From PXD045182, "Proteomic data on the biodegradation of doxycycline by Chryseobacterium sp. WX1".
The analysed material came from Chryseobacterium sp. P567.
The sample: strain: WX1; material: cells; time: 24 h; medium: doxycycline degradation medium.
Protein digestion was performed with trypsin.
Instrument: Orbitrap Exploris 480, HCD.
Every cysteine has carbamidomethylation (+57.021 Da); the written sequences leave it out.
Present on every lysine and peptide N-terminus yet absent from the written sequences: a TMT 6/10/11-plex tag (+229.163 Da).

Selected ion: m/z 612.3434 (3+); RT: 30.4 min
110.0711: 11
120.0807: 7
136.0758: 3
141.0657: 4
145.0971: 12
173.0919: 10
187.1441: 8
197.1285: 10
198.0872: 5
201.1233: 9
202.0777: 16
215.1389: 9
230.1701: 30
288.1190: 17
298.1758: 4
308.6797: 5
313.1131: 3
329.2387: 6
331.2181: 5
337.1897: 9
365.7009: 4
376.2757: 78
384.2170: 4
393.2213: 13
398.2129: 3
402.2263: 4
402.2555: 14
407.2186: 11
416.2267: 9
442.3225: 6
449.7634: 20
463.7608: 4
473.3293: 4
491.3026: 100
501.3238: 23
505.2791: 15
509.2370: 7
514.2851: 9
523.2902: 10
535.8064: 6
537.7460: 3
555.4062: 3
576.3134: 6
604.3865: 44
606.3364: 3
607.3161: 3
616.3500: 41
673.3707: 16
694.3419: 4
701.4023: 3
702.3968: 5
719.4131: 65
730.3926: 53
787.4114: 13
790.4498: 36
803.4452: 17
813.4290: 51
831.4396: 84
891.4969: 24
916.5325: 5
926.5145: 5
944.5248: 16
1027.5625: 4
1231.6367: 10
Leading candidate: TAVN[+0.9840]GGTLTADIDK
Confidence: 0.99
Chemical formula: C73[13C]8H137N17[15N]2O28
Calculated monoisotopic mass: 1834.0090 Da
Mass error: -0.3 ppm
Intensity explained: 77%
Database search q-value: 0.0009
Observed mass: 1834.008 Da
Residues the ladder does not order: none
Annotated peaks:
110.0711: 11 "?"
120.0807: 7 "?"
136.0758: 3 "?"
141.0657: 4 "?"
145.0971: 12 "int(TA-CO)"
173.0919: 10 "int(TA)"
187.1441: 8 "int(TL-CO)"
197.1285: 10 "int(TL-H2O)"
198.0872: 5 "?"
201.1233: 9 "?"
202.0777: 16 "?"
215.1389: 9 "int(TL)"
230.1701: 30 "cleaved tag"
288.1190: 17 "int(TAD)"
298.1758: 4 "?"
308.6797: 5 "?"
313.1131: 3 "?"
329.2387: 6 "?"
331.2181: 5 "b1+"
337.1897: 9 "?"
365.7009: 4 "?"
376.2757: 78 "y1+"
384.2170: 4 "?"
393.2213: 13 "?"
398.2129: 3 "?"
402.2263: 4 "?"
402.2555: 14 "b2+"
407.2186: 11 "?"
416.2267: 9 "?"
442.3225: 6 "?"
449.7634: 20 "?"
463.7608: 4 "?"
473.3293: 4 "a3+"
491.3026: 100 "y2+"
501.3238: 23 "b3+"
505.2791: 15 "?"
509.2370: 7 "?"
514.2851: 9 "?"
523.2902: 10 "?"
535.8064: 6 "?"
537.7460: 3 "?"
555.4062: 3 "?"
576.3134: 6 "?"
604.3865: 44 "y3+"
606.3364: 3 "parent-H2O+++"
607.3161: 3 "?"
616.3500: 41 "b4+"
673.3707: 16 "b5+"
694.3419: 4 "?"
701.4023: 3 "y4-H2O+"
702.3968: 5 "a6+"
719.4131: 65 "y4+"
730.3926: 53 "b6+"
787.4114: 13 "?"
790.4498: 36 "y5+"
803.4452: 17 "a7+"
813.4290: 51 "b7-H2O+"
831.4396: 84 "b7+"
891.4969: 24 "y6+"
916.5325: 5 "a8+"
926.5145: 5 "b8-H2O+"
944.5248: 16 "b8+"
1027.5625: 4 "b9-H2O+"
1231.6367: 10 "b11+"